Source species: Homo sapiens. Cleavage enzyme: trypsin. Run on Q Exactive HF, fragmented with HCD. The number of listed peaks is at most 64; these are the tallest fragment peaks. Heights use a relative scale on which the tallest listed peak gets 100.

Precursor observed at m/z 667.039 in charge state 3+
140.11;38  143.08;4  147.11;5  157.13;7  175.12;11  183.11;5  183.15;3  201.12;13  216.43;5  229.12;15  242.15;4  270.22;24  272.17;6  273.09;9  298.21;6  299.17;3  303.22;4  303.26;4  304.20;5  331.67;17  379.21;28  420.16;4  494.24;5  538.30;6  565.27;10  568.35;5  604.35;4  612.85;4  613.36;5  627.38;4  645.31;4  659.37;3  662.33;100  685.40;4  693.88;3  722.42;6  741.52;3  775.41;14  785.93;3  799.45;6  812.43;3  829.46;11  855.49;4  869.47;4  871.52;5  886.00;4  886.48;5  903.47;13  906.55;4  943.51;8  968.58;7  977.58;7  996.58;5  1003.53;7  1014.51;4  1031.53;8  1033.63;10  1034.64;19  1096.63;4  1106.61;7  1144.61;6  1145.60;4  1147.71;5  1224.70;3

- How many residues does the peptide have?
  17 amino acid residues.

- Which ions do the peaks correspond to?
  y1 = 175.12 | a2 = 201.12 | b2 = 229.12 | int(LQ) = 242.15 | int(K[Propionyl]N) = 299.17 | y6 2+ = 331.67 | y3 = 379.21 | y4 = 494.24 | y5 = 565.27 | b10-NH3 2+ = 604.35 | b10 2+ = 612.85 | b5 = 613.36 | y6-NH3 = 645.31 | y6 = 662.33 | y12 2+ = 693.88 | y7 = 775.41 | y13 2+ = 785.93 | y14 2+ = 829.46 | b7 = 855.49 | y15 2+ = 886.00 | y8 = 903.47 | y16 2+ = 943.51 | b8 = 968.58 | y9-NH3 = 1014.51 | y9 = 1031.53 | b9 = 1096.63 | y10 = 1144.61 | b10 = 1224.70

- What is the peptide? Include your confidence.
  LDLSK[Propionyl]NKLQQLPADFGR (85%)

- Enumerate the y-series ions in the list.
  y1, y3, y4, y5, y6, y7, y8, y9, y10, y12, y13, y14, y15 and y16.

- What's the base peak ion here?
  The m/z 662.33 peak is y6, meaning the last 6 residues (PADFGR), charge 1+.

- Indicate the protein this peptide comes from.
  Leucine-rich repeat-containing protein 59 (LRRC59, Q96AG4), residues 67 to 83.